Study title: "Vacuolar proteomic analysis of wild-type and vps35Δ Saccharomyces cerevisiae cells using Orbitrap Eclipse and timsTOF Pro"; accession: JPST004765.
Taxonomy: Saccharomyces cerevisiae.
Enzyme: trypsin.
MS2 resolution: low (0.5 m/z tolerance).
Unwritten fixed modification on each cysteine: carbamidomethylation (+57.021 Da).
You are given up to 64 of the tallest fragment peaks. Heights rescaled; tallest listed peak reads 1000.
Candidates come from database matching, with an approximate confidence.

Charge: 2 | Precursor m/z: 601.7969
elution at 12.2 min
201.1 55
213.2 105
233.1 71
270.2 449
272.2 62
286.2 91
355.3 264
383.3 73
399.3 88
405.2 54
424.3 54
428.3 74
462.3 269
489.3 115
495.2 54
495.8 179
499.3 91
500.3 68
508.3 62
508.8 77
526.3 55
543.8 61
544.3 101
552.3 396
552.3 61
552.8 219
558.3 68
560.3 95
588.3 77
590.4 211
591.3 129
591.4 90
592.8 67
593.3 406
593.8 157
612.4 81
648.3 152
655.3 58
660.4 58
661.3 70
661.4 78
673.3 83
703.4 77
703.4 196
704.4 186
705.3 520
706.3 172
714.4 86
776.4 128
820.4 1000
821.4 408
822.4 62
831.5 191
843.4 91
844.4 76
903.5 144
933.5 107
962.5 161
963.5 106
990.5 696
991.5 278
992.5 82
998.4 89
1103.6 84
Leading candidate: VLGIDGGEGKEE, 0.99
Modifications: none
Elemental formula: C50H83N13O21
Theoretical neutral mass: 1201.5826 Da
Error: -2.8 ppm
Intensity explained: 54%
Cleavages seen: 9 of 11
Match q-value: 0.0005
Precursor neutral mass: 1201.579 Da
Peptide ends: one end was not made by the enzyme
Residues whose order the peaks leave open: K10-E12
Peak identities: b_2 = 213.2, b_3 = 270.2, a_4 = 355.3, b_4 = 383.3, y_3 = 405.2, y_4 = 462.3, y_10++ = 495.8, y_11++ = 552.3, y_5 = 591.3, precursor-H2O++ = 592.8, b_7 = 612.4, y_6 = 648.3, y_7 = 705.3, y_7 iso1 = 706.3, y_8 = 820.4, y_8 iso1 = 821.4, y_9 = 933.5, y_10 = 990.5, y_10 iso1 = 991.5, y_11 = 1103.6